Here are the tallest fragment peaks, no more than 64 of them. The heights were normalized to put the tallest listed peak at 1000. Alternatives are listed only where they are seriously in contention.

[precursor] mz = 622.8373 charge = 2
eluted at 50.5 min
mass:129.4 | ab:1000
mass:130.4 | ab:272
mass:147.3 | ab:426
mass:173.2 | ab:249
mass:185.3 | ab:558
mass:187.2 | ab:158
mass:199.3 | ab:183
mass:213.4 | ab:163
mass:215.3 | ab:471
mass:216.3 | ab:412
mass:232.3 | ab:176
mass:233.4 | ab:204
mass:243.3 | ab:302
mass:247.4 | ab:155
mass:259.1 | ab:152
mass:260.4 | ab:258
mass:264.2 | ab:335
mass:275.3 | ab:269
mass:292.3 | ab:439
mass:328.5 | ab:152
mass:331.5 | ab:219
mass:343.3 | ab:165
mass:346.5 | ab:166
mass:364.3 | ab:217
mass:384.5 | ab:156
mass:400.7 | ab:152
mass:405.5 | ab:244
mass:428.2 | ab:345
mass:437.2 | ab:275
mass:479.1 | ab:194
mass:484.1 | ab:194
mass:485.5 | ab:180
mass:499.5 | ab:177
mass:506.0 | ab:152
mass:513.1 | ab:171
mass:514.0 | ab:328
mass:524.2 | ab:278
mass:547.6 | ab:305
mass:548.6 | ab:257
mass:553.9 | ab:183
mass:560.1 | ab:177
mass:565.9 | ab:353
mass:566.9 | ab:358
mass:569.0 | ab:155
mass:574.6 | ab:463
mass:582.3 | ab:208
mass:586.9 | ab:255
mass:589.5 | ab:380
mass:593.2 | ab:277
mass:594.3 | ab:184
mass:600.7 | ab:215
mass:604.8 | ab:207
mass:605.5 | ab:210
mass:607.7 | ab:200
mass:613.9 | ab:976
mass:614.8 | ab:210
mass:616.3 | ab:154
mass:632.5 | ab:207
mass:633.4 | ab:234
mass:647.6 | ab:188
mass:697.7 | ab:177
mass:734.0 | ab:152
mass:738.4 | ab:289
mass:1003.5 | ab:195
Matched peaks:
mz,ion
613.9,precursor-H2O 2+
292.3,b2
147.3,y1
264.2,a2
275.3,b2-NH3
260.4,y2
331.5,y3
Assignment: KYSSWYVALK
Confidence: probable
Could also be: -
Modifications: none
Elemental formula: C61H89N13O15
Calculated mass: 1243.6601 Da
Mass error: -0.0 ppm
Bonds covered: 4 of 9
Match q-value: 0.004
From protein: Fibroblast growth factor 2 (Fgf2, P15655)
Residues: 118-127
Species: Mus musculus
Neutral mass: 1243.660 Da

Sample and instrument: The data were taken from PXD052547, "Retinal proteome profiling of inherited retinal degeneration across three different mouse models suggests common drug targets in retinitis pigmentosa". Biological source: Mus musculus. The protease here was trypsin. These are HCD spectra acquired on Orbitrap Fusion Lumos. Fragment masses are of low resolution, good to about 0.5 m/z.